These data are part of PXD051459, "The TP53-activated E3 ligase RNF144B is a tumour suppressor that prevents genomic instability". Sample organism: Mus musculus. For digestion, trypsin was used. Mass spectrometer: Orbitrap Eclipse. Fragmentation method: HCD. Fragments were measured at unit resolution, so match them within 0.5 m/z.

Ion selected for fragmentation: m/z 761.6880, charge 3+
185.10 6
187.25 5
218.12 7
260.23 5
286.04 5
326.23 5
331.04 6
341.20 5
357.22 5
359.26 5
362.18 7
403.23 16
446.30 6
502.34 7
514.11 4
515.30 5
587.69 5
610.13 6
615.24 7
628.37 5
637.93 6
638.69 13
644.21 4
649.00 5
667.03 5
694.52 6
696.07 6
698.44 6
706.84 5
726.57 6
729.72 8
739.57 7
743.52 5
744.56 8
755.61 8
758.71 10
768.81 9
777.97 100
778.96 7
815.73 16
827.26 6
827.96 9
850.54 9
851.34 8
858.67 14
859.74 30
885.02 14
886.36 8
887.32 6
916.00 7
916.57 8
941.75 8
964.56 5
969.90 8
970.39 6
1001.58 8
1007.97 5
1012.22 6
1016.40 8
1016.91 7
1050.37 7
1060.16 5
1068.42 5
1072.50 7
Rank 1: ALC(cam)GLDVPGGEAAADGGHC(cam)LSQK
Match probability: 90%
Theoretical neutral mass: 2282.0420 Da | Precursor error: +0.1 ppm | Matched intensity: 33% | Backbone bonds with an ion: 9 of 22 | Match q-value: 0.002 | Source protein: RNA N(6)-adenosine-methyltransferase METTL16 (Mettl16, Q9CQG2) | Protein positions: 430-452 | Taxon: Mus musculus | Neutral mass: 2282.042 Da | Termini: one end was not made by the enzyme
Fragment assignments: 362.18: y3 +SQK | 886.36: y8 | 1001.58: y9 +D | 1072.50: y10 +A | 777.97: y16++ | 885.02: y18++ +DV | 941.75: y19++ +L | 969.90: y20++ +G | 185.10: b2 +AL | 515.30: b5 +C(cam)GL | 768.81: y16-H2O++ | 887.32: y8 iso1